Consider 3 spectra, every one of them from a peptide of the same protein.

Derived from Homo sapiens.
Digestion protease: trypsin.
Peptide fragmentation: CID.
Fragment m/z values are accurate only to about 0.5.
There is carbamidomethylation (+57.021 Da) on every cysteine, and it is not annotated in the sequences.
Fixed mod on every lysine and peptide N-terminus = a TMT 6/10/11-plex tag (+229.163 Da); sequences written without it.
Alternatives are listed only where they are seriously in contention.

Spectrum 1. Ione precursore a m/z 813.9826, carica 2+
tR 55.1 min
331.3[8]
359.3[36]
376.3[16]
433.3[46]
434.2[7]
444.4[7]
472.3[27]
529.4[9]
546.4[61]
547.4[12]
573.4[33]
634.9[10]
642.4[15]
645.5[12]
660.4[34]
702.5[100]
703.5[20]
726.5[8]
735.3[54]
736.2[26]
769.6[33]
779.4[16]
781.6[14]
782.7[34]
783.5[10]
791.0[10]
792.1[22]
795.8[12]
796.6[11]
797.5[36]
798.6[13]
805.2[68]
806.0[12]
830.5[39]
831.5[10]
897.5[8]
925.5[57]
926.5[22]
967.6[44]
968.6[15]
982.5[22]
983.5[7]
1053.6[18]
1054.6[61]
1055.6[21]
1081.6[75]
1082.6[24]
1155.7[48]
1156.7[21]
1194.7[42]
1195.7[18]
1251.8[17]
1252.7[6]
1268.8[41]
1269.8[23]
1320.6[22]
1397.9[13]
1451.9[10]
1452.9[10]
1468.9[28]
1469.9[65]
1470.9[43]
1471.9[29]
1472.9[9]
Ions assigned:
331.3	a1
359.3	b1
376.3	y1
433.3	y2
434.2	y2 M+1
444.4	a2
472.3	b2
529.4	y3-NH3
546.4	y3
547.4	y3 M+1
573.4	b3
634.9	y10^2
642.4	b4-H2O
645.5	y4
660.4	b4
702.5	y5
703.5	y5 M+1
779.4	b5-H2O
797.5	b5
798.6	b5 M+1
805.2	precursor-H2O^2
830.5	y6
831.5	y6 M+1
897.5	a6
925.5	b6
926.5	b6 M+1
967.6	y7
968.6	y7 M+1
982.5	b7
983.5	b7 M+1
1053.6	a8
1054.6	y8
1055.6	y8 M+1
1081.6	b8
1082.6	b8 M+1
1155.7	y9
1156.7	y9 M+1
1194.7	b9
1195.7	b9 M+1
1251.8	b10
1252.7	b10 M+1
1268.8	y10
1269.8	y10 M+1
Candidate peptides:
1. ELTSHQGVLGK (prob. 0.99)

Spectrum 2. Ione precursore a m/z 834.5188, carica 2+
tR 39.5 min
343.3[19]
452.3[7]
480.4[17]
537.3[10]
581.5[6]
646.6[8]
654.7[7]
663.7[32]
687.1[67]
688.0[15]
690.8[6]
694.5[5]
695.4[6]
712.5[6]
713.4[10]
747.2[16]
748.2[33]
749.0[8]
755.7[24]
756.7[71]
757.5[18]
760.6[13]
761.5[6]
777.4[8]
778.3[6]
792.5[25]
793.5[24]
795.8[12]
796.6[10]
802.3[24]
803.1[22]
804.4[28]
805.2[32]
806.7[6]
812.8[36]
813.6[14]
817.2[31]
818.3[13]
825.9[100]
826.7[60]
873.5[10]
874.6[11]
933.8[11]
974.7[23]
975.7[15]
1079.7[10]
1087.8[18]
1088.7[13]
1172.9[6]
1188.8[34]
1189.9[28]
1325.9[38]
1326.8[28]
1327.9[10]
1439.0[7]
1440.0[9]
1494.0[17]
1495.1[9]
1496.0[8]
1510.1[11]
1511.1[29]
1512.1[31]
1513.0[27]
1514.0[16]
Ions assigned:
343.3	b1
452.3	a2
480.4	b2
581.5	b3
646.6	y3
663.7	y9^2
690.8	b8^2
694.5	b4
760.6	y4
761.5	y4 M+1
777.4	b5-H2O
795.8	b5
825.9	precursor-H2O^2
873.5	y5
974.7	y6
975.7	y6 M+1
1087.8	y7
1088.7	y7 M+1
1188.8	y8
1189.9	y8 M+1
1325.9	y9
1326.8	y9 M+1
1494.0	b9
1495.1	b9 M+1
Candidate peptides:
1. LHTLTLNKNR (prob. 0.99)

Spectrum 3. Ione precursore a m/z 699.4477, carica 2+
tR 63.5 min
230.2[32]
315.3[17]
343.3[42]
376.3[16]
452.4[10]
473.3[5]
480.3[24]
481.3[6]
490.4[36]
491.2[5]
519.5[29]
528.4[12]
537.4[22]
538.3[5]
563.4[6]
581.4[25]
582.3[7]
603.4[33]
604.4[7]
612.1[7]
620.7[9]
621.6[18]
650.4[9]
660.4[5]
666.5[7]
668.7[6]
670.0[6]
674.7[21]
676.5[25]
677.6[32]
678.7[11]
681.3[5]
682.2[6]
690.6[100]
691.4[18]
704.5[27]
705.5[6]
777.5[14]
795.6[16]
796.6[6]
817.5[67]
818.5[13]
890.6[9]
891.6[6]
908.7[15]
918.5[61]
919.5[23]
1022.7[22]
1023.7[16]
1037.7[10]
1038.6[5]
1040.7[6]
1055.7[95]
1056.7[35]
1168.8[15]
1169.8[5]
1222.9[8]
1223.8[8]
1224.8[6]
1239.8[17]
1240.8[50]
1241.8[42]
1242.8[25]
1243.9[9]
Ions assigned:
315.3	a1
343.3	b1
376.3	y1
452.4	a2
473.3	y2-NH3
480.3	b2
481.3	b2 M+1
490.4	y2
491.2	y2 M+1
519.5	y7-H2O^2
528.4	y7^2
563.4	b3-H2O
581.4	b3
582.3	b3 M+1
603.4	y3
604.4	y3 M+1
666.5	a4
676.5	b4-H2O
690.6	precursor-H2O^2
704.5	y4
705.5	y4 M+1
777.5	b5-H2O
795.6	b5
796.6	b5 M+1
817.5	y5
818.5	y5 M+1
890.6	b6-H2O
891.6	b6-H2O M+1
908.7	b6
918.5	y6
919.5	y6 M+1
1022.7	b7
1023.7	b7 M+1
1037.7	y7-H2O
1055.7	y7
1056.7	y7 M+1
Candidate peptides:
1. LHTLTLNK (prob. 0.99)

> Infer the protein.
Leucine-rich melanocyte differentiation-associated protein (LRMDA, Q9H2I8).

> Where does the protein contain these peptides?
LHTLTLNK (49-56), LHTLTLNKNR (49-58), ELTSHQGVLGK (167-177).

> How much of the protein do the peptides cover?
Coverage 11% (21/198 residues).